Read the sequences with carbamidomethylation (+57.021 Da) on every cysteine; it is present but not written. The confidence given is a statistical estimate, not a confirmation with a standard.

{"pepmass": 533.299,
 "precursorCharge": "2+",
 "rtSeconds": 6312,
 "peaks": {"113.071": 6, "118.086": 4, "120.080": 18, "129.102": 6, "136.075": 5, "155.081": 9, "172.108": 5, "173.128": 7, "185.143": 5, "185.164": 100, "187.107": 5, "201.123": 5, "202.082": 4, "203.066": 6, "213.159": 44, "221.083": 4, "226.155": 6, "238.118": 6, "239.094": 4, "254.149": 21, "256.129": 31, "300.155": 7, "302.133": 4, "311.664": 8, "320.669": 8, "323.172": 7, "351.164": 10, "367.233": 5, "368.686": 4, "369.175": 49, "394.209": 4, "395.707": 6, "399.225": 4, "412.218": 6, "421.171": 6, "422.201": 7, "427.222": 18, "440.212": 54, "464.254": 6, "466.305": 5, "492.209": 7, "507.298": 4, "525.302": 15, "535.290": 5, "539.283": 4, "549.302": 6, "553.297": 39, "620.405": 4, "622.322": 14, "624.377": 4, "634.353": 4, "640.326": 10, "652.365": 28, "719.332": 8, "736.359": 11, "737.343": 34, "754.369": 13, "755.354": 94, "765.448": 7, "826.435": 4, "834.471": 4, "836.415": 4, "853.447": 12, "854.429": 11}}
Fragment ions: 118.086 -> y1 +V | 853.447 -> y9 | 213.159 -> b2 +VL | 367.233 -> b4 +PG | 466.305 -> b5 +V | 652.365 -> b7 +DA | 765.448 -> b8 +L | 834.471 -> b9 +S(-18.01) | 836.415 -> y9-NH3 | 634.353 -> b7-H2O | 185.164 -> a2 | 254.149 -> int PGV | 300.155 -> int DAL | 369.175 -> int PGVD | 399.225 -> int VDAL | 440.212 -> int PGVDA | 553.297 -> int PGVDAL
Best hit: VLPGVDALS(-18.01)NV
Chance of being right: 80%

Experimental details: Organism(s): Cricetulus griseus. Digestion enzyme: trypsin. Mass spectrometer: Orbitrap Eclipse. Fragmentation method: HCD.